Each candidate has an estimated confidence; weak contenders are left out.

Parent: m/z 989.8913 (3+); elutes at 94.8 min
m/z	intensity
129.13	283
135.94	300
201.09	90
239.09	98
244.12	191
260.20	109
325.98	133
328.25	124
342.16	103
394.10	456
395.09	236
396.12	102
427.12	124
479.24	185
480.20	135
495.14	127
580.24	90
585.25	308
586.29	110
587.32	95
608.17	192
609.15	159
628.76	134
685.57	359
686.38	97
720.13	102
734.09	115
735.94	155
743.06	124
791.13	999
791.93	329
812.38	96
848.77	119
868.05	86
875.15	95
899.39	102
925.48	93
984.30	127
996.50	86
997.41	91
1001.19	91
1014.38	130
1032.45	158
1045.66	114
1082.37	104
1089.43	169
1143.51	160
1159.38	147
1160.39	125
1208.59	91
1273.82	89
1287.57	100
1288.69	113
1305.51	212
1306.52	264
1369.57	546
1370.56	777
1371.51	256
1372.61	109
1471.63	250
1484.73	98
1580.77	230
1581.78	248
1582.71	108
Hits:
- QKADEAYLIGKGLPPVQAYLNIPDIIK [0.99]
Modified residues: none; Precursor mass error: +1.3 ppm; Explained intensity: 40%; Bonds covered: 12 of 26; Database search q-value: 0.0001; Organism: Xenopus laevis; Observed mass: 2966.652 Da; Stretches of unproven order: Q1-K2, A3-I9, K11-L13, A18-Y19, N21-I22, P23-I25, I26-K27
Marked peaks: 791.13 is y14^2; 1369.57 is b13-18 or y12-17; 685.57 is b13-18^2; 585.25 is y5; 135.94 is Y immonium; 129.13 is b2^2; 1581.78 is b15; 1580.77 is y14; 1089.43 is b10; 1032.45 is b9; 1014.38 is b9-18; 743.06 is b14^2; 586.29 is y5 13C; 260.20 is y2; 1582.71 is b15 13C; 1287.57 is y11; 1484.73 is b14; 239.09 is b2-18; 812.38 is y7; 925.48 is y8; 580.24 is y10^2

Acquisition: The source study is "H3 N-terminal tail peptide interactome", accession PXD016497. This sample is of Xenopus laevis origin. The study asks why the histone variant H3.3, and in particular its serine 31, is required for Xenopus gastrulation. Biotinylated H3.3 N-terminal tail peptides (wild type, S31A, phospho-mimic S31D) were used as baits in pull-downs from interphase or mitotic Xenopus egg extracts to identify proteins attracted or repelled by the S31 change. Recorded for this sample: material: egg extract; extract: biotinylated H3.3 N-terminal tail peptide pull-down, streptavidin beads. Protease used: trypsin. Fragmentation: HCD; instrument: Orbitrap Fusion. Fragment masses are of low resolution, good to about 0.5 m/z.